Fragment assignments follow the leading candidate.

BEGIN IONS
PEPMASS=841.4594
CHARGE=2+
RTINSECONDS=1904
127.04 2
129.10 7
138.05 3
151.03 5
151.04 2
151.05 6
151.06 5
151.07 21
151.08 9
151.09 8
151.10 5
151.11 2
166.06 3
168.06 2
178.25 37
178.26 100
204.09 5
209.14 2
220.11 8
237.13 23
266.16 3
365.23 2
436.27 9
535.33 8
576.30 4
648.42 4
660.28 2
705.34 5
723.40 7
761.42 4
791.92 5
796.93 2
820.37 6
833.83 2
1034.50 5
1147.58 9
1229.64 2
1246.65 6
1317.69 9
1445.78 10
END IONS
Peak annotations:
mz,ion
209.14,a2
237.13,b2
365.23,b3
436.27,b4
535.33,b5
576.30,y6
648.42,b6
705.34,y7
723.40,y14++
761.42,b14++
791.92,y15++
796.93,b15++
820.37,y8
1034.50,y10
1147.58,y11
1229.64,y12-NH3
1246.65,y12
1317.69,y13
1445.78,y14
Proposed peptide: VHKAVLTIDEKGTEAA, 0.99
Formula: C73H124N20O25 | Theoretical neutral mass: 1680.9046 Da | Bonds covered: 11 of 15 | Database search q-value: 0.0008 | Protein: Alpha-1-antitrypsin (SERPINA1, P01009) | Protein positions: 357-372 | Species: Homo sapiens | Observed mass: 1680.904 Da | Stretches of unproven order: T7-I8, K11-E14

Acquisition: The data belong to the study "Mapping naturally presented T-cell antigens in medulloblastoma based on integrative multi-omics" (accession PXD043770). The sample analysed here came from Homo sapiens. Sample conditions: material: brain tumor tissue; clinical group: medulloblastoma; extract: HLA class II immunoprecipitation (Tü39 and L243). Measurement was carried out with no protease digestion. Instrument = Orbitrap Fusion Lumos; fragmentation = HCD.